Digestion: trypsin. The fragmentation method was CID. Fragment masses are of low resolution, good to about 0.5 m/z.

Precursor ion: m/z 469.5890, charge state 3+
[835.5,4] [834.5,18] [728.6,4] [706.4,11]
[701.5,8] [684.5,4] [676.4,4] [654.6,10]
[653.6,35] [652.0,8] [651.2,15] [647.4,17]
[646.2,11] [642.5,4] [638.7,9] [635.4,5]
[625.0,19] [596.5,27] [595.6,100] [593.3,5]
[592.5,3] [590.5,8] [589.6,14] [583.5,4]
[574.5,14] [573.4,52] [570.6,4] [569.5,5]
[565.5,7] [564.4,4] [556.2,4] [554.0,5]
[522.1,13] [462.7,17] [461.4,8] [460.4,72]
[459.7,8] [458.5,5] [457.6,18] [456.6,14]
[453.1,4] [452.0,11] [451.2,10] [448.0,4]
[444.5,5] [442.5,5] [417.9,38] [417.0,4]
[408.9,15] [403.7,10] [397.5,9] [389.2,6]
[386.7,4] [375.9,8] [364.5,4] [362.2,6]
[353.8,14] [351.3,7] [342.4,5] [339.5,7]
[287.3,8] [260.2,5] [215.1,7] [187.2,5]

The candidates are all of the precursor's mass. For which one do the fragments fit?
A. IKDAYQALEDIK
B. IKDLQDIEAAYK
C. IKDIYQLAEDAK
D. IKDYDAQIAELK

The peptide is IKDYDAQIAELK (D). b and y ions matched in the spectrum: 7 for A, 3 for B, 5 for C and 16 for D.

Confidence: 0.99
Explained peaks:
| m/z | ion |
|---|---|
| 260.2 | y2 |
| 351.3 | y6^2+ |
| 353.8 | b6^2+ |
| 389.2 | y3 |
| 408.9 | b7-H2O^2+ |
| 417.9 | b7^2+ |
| 444.5 | y8^2+ |
| 460.4 | y4 |
| 461.4 | y4 isotope |
| 573.4 | y5 |
| 583.5 | y10^2+ |
| 635.4 | b5 |
| 647.4 | y11^2+ |
| 701.5 | y6 |
| 706.4 | b6 |
| 834.5 | b7 |
| 835.5 | b7 isotope |